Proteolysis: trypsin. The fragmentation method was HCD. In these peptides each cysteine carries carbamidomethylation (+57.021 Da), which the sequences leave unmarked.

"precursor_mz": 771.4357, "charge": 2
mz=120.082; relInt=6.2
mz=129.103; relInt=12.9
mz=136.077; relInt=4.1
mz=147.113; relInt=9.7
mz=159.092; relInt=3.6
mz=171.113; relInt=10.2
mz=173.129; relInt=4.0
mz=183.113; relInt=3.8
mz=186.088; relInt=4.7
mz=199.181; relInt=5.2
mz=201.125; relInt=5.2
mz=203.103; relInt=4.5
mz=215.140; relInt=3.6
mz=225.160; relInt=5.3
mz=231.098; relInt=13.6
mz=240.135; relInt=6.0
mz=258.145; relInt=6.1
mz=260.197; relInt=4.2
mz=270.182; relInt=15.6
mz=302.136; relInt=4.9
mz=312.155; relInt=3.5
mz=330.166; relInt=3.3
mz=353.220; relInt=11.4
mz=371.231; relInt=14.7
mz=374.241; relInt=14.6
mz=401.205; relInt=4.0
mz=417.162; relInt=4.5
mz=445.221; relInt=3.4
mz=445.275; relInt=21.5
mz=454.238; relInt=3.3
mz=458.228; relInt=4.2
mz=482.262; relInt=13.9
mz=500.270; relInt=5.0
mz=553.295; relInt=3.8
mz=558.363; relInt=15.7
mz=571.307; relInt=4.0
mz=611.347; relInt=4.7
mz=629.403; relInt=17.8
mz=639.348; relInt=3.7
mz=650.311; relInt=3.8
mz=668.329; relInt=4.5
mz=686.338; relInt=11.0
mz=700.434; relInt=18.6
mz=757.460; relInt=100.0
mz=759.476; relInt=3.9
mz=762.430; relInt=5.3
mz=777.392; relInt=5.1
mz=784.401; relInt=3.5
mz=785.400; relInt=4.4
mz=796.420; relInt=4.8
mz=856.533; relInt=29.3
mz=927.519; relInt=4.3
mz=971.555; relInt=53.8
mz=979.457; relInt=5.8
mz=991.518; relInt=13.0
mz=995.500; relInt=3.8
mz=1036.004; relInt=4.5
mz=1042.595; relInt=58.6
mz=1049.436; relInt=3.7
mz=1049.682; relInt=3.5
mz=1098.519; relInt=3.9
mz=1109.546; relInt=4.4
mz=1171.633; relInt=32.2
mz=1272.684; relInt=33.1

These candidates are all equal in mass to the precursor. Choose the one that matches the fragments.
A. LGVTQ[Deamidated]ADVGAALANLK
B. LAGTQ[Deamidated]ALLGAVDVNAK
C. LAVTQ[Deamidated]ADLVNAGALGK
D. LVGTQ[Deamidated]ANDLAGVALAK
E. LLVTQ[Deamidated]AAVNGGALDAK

Candidate A: LGVTQ[Deamidated]ADVGAALANLK.

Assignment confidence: 0.99
Fragment matches: 147.113 = y1, 260.197 = y2, 374.241 = y3, 445.275 = y4, 558.363 = y5, 629.403 = y6, 700.434 = y7, 757.460 = y8, 856.533 = y9, 971.555 = y10, 1042.595 = y11, 1171.633 = y12, 1272.684 = y13, 171.113 = b2, 270.182 = b3, 371.231 = b4, 500.270 = b5, 571.307 = b6, 686.338 = b7, 785.400 = b8, 129.103 = y1-H2O, 353.220 = b4-H2O, 482.262 = b5-H2O, 553.295 = b6-H2O, 668.329 = b7-H2O, 762.430 = prec-H2O(2+), 173.129 = internal VT-CO, 183.113 = internal VT-H2O, 186.088 = internal AN, 201.125 = internal VT, 203.103 = internal TQ[Deamidated]-CO, 231.098 = internal TQ[Deamidated], 240.135 = internal GVT-H2O, 258.145 = internal GVT, 302.136 = internal TQ[Deamidated]A, 312.155 = internal VTQ[Deamidated]-H2O, 330.166 = internal VTQ[Deamidated], 401.205 = internal VTQ[Deamidated]A, 417.162 = internal TQ[Deamidated]AD